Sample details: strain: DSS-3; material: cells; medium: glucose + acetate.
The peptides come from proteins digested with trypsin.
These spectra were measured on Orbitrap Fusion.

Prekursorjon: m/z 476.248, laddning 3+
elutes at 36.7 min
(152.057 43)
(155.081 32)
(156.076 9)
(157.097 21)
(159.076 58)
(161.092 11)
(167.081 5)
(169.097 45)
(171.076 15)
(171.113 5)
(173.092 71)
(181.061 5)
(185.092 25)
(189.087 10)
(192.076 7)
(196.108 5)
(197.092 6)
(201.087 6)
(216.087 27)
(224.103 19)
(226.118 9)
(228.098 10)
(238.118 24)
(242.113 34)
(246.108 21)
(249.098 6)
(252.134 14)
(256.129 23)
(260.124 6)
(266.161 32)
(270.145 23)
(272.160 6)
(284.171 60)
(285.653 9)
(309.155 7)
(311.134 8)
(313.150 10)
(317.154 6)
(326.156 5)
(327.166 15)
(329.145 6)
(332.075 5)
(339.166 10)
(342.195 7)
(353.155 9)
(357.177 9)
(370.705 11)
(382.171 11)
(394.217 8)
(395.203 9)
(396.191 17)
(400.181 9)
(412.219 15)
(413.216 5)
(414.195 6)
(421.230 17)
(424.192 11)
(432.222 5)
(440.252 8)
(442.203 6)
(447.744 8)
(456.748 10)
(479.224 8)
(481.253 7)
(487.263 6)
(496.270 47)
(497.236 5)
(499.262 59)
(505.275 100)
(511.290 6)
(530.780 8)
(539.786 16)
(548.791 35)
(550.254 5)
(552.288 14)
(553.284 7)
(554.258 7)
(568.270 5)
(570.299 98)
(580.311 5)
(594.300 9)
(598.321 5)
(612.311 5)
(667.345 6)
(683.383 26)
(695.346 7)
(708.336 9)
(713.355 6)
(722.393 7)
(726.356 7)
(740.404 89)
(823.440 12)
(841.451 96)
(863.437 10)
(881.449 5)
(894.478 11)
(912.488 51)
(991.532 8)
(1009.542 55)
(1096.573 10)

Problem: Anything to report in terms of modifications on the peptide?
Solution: None.

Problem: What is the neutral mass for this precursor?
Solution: Result 1425.722 Da; calc: (m/z − 1.00728) × 3.

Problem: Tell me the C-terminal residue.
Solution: Lysine [K].

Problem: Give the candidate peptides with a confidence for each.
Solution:
  ATSASPATGLASQHK, probability 0.99

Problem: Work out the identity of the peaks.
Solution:
505.275	y_10²⁺
570.299	y_5
841.451	y_8
740.404	y_7
173.092	b_2
284.171	y_2
499.262	y_4
159.076	int. SA
1009.542	y_10
912.488	y_9
496.270	y_10-H2O²⁺
169.097	int. PA
548.791	y_11²⁺
242.113	b_3-H2O
155.081	b_2-H2O
266.161	y_2-H2O
683.383	y_6
185.092	int. SP
238.118	int. ASP-H2O
270.145	int. PAT
256.129	int. ASP
157.097	int. SP-CO
246.108	int. SAS
421.230	y_8²⁺
539.786	y_11-H2O²⁺
327.166	int. ASPA
171.076	int. TS-H2O
552.288	y_5-H2O
252.134	int. PAT-H2O
823.440	y_8-H2O
894.478	y_9-H2O
161.092	int. TS-CO
370.705	y_7²⁺
424.192	int. ASQH
313.150	b_4-H2O
456.748	y_9²⁺
228.098	int. SAS-H2O
1096.573	y_11
189.087	int. TS
353.155	int. SQH
395.203	y_3-NH3
285.653	y_5²⁺
400.181	b_5-H2O
357.177	int. SPAT
447.744	y_9-H2O²⁺
440.252	int. PATGL
394.217	y_3-H2O
991.532	y_10-H2O
722.393	y_7-H2O
481.253	y_4-H2O
342.195	y_6²⁺
260.124	b_3
272.160	int. TGL
511.290	int. PATGLA
171.113	int. GL
568.270	b_7-H2O
497.236	b_6-H2O
167.081	int. SP-H2O

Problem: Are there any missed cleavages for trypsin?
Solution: None were missed.

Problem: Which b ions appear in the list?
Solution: b2 and b3.

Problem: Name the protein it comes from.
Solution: 2-oxoglutarate dehydrogenase E1 component (sucA, Q5LXC7, Ruegeria pomeroyi), residues 955 to 969.

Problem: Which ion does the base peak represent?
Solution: The peak at m/z 505.275 belongs to y_10²⁺, i.e. the last 10 residues (PATGLASQHK), charge 2+.